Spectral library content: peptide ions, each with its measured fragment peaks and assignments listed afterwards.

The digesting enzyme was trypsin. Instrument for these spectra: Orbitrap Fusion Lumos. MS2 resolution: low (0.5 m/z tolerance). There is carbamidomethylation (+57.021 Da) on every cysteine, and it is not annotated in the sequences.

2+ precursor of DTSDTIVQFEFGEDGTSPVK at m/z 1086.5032
* 286.18|10 b3-H2O
* 304.19|10 b3
* 343.23|11 y3
* 401.25|9 b4-H2O
* 430.25|18 y4
* 484.19|13
* 502.29|31 b5-H2O
* 520.25|31 b5
* 531.37|9 y5
* 588.39|44 y6
* 597.21|15
* 615.36|29 b6-H2O
* 633.36|19 b6
* 699.77|8
* 703.38|12 y7
* 707.45|9
* 714.35|9 b7-H2O
* 732.33|10 b7
* 743.44|11
* 748.79|10
* 760.20|9
* 787.46|12
* 816.46|10
* 823.74|12
* 832.63|18
* 835.70|9
* 842.52|10 b8-H2O
* 855.38|10
* 865.88|9
* 876.75|10
* 889.46|36 y9
* 898.47|9
* 906.65|12
* 911.46|9
* 919.74|9
* 921.45|9
* 928.24|9
* 941.55|11
* 952.46|11
* 961.59|9
* 970.60|11
* 974.58|10
* 985.84|12
* 992.25|11
* 1005.53|10
* 1008.57|13
* 1018.28|11
* 1027.38|10
* 1032.67|10
* 1036.56|46 y10
* 1045.88|15
* 1050.13|9
* 1059.96|9
* 1147.54|10 y11-H2O
* 1165.59|50 y11
* 1294.67|14 y12-H2O
* 1312.66|94 y12
* 1422.78|16
* 1423.71|48 y13-NH3
* 1440.73|67 y13
* 1503.75|11
* 1521.70|10
* 1539.82|100 y14
* 1652.96|16 y15
P(correct): 99%

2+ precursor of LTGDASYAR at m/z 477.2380
* 152.03|2
* 169.15|2
* 175.12|2
* 187.15|12 a2
* 197.19|1
* 215.14|8 b2
* 223.35|1
* 246.28|1
* 251.20|1
* 254.18|2
* 266.05|1
* 268.00|5
* 274.10|2
* 345.16|1
* 375.13|1
* 387.19|1
* 403.63|2
* 409.23|4 y3
* 411.94|2
* 420.86|7 y8 2+
* 441.82|1
* 446.07|3
* 449.56|1
* 460.01|2
* 468.22|4 p-H2O 2+
* 496.30|11 y4
* 549.32|1
* 567.32|27 y5
* 588.47|1
* 603.79|1
* 640.38|4
* 665.41|1
* 682.31|12 y6
* 703.42|4
* 721.43|3 y7-H2O
* 739.38|100 y7
* 753.60|2
* 796.44|1
* 806.45|1
* 822.45|4 y8-H2O
* 840.45|57 y8
* 850.43|10
P(correct): 99%